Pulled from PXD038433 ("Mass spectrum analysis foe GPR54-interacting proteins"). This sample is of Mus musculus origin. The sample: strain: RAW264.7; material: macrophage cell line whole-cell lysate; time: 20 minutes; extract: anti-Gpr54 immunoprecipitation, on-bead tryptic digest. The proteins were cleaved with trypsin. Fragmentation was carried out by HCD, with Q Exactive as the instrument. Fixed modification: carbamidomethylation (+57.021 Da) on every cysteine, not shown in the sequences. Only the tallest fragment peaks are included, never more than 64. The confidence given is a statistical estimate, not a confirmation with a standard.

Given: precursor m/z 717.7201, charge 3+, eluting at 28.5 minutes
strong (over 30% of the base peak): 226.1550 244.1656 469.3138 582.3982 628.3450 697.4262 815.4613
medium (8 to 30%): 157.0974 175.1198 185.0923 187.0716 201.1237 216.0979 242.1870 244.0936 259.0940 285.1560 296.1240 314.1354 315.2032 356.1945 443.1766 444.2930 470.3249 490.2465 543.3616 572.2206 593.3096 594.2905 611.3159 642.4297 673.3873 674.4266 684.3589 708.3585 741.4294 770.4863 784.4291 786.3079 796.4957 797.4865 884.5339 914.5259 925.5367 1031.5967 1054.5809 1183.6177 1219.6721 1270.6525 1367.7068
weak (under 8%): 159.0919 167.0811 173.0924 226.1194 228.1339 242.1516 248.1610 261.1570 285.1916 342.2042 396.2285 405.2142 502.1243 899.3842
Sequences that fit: {"(+43.01)-LKNGLSQPSEEEVDIPKPK": "good"}
Mods: carbamylation on the N-terminus
Calculated monoisotopic mass: 2150.1219 Da
Error: +7.7 ppm
Protein match: Nucleolar RNA helicase 2 (Ddx21, Q9JIK5)
Residues: 184-202
Species: Mus musculus
Order not shown by the fragments: N3-Q7, P16-K17, P18-K19
Peak identities: b1 157.10; PS-H2O internal 167.08; PS internal 185.09; LS internal 201.12; SQ internal 216.10; QP internal 226.12; y2-H2O 226.16; y2 244.17; EE internal 259.09; NGL internal 285.16; b2 285.19; PSE-H2O internal 296.12; PSE internal 314.14; PSEE internal 443.18; y4 469.31; PSEEE internal 572.22; y5 582.40; y12 2+ 684.36; y6 697.43; b7 784.43; y7 796.50; y8 925.54; y9 1054.58; y10 1183.62; y11 1270.65; y12 1367.71